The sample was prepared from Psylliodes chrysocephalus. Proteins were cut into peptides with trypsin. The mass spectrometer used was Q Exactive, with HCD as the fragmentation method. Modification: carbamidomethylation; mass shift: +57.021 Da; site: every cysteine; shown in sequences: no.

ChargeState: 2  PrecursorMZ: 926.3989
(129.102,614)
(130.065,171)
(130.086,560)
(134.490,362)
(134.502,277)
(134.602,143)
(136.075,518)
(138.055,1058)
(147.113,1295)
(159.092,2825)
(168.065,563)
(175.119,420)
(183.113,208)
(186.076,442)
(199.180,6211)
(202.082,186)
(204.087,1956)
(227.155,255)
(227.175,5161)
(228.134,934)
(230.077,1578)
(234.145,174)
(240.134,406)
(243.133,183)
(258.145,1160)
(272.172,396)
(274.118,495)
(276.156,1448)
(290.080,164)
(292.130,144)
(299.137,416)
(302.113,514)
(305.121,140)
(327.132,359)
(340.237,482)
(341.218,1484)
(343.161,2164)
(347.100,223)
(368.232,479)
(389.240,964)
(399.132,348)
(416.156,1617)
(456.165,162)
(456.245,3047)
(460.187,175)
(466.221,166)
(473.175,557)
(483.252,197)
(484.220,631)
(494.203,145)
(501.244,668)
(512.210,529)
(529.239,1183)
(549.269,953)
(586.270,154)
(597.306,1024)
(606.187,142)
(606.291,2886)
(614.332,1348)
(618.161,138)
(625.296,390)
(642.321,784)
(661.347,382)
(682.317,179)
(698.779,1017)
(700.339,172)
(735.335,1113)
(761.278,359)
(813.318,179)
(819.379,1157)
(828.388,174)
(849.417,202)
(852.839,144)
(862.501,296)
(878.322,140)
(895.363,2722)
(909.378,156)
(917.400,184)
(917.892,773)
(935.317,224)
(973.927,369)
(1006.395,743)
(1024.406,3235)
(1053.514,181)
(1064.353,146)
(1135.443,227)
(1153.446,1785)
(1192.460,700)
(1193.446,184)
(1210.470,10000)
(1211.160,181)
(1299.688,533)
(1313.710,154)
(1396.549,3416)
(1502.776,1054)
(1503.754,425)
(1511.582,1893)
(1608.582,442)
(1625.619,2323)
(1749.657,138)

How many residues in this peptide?
Its length is 15 residues.

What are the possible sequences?
ILNDWGEECEGCIEK (high, 99%)

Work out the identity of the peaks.
  129.102 y1-H2O
  130.086 y1-NH3
  147.113 y1
  159.092 imm W
  199.180 a2
  202.082 internal ND-CO
  227.175 b2
  228.134 internal LN
  230.077 internal ND
  243.133 internal IE
  258.145 y2-H2O
  274.118 internal DW-CO
  276.156 y2
  290.080 internal EC
  302.113 internal DW
  341.218 b3
  343.161 internal LND
  347.100 internal CEG
  389.240 y3
  416.156 internal NDW
  456.245 b4
  460.187 internal EGCI
  473.175 internal NDWG
  529.239 internal LNDW
  549.269 y4
  606.291 y5
  614.332 a5
  625.296 b5-NH3
  642.321 b5
  682.317 b6-NH3
  698.779 y11++
  735.335 y6
  813.318 y13++
  828.388 b7
  895.363 y7
  917.400 p-H2O++
  917.892 p-NH3++
  1006.395 y8-H2O
  1024.406 y8
  1135.443 y9-H2O
  1153.446 y9
  1192.460 y10-H2O
  1193.446 y10-NH3
  1210.470 y10
  1396.549 y11
  1511.582 y12
  1608.582 y13-NH3
  1625.619 y13

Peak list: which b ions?
b2, b3, b4, b5 and b7.